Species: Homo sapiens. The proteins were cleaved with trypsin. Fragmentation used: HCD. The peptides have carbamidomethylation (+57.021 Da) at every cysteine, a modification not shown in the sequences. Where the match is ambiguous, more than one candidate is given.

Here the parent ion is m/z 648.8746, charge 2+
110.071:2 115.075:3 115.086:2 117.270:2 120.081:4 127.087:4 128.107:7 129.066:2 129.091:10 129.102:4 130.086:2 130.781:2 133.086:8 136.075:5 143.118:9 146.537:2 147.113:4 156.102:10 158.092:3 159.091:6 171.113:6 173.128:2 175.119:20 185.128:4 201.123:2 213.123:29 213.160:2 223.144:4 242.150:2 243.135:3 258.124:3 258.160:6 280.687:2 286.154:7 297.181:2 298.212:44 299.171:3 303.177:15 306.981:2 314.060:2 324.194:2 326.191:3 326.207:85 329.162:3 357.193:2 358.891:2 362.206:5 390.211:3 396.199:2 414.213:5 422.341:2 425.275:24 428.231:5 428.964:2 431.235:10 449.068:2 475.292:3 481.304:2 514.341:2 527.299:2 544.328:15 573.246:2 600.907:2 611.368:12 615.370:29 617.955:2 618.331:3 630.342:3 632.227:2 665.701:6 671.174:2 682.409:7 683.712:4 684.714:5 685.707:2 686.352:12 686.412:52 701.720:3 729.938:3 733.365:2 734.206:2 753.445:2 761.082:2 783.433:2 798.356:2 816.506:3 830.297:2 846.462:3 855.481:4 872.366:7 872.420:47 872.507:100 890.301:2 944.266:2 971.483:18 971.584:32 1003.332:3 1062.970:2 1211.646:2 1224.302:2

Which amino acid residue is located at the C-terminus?
Arginine, written R.

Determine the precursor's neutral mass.
1295.735 Da, obtained as 2 × (m/z − 1.00728).

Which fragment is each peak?
128.107 (a1) | 156.102 (b1) | 158.092 (y1-NH3) | 159.091 (Imm-W) | 175.119 (y1) | 185.128 (a2) | 213.123 (b2) | 286.154 (y3-NH3) | 298.212 (a3) | 299.171 (internal-LQG) | 303.177 (y3) | 326.207 (b3) | 329.162 (internal-WAA) | 357.193 (internal-VWA) | 414.213 (y4-NH3) | 425.275 (b4) | 428.231 (y8-NH3^2) | 431.235 (y4)

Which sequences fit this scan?
[Acetyl]-LGLVWAALQGAR
Match confidence: confident

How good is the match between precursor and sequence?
-0.3 ppm, based on a calculated m/z of 648.8748.

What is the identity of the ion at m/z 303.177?
At m/z 303.177 the ion is y3, which denotes the last 3 residues (GAR), charge 1+.